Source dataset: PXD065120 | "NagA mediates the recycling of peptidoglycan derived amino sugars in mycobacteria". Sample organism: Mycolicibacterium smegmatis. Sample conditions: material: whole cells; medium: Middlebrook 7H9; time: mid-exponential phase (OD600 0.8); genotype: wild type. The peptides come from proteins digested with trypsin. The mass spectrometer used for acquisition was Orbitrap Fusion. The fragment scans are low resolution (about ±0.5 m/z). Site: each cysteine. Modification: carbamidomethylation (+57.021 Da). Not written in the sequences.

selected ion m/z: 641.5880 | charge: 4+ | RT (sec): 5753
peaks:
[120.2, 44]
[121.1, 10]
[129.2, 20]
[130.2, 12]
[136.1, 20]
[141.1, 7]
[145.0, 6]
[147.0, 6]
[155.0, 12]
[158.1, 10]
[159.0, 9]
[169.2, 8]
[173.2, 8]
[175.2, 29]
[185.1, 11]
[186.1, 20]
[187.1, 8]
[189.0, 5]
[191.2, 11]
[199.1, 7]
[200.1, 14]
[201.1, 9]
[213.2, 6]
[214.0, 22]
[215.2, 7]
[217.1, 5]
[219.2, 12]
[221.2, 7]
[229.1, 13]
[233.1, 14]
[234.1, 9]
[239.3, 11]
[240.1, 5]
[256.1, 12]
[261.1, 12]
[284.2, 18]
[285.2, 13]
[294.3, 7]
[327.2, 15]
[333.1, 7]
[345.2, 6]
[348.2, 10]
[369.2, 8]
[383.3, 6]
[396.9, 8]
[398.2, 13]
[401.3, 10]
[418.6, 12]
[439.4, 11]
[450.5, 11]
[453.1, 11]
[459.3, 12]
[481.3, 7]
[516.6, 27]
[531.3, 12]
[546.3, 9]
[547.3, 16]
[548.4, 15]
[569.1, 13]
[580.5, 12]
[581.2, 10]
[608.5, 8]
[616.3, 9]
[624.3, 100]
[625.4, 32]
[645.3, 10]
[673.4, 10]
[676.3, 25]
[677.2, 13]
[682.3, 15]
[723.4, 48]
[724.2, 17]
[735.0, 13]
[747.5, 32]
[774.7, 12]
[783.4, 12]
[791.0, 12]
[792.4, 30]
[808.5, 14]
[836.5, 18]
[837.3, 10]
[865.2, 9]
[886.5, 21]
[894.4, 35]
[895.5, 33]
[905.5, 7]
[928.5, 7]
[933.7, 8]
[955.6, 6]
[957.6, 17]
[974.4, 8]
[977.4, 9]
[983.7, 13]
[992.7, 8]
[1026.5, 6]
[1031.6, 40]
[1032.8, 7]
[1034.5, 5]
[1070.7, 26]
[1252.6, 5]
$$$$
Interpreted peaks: 624.3: b6; 723.4: b7; 120.2: imm F; 1031.6: y9; 894.4: y8; 625.4: b6+i; 747.5: y7; 175.2: y1; 676.3: y6; 136.1: imm Y; 836.5: b8; 547.3: y5; 808.5: a8; 983.7: b9; 677.2: y6+i; 791.0: y14^2; 256.1: b2; 837.3: b8+i; 158.1: y1-17; 481.3: a5; 333.1: y3; 955.6: a9
Putative IDs:
#1 VRPGVDVLFLDTGYHFAETIGTR (high)
Chemical formula: C117H179N31O34
Intensity explained: 38%
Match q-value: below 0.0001
From protein: Adenosine 5'-phosphosulfate reductase (cysH, A0R0W2)
Position in protein: 61-83
Neutral mass: 2562.323 Da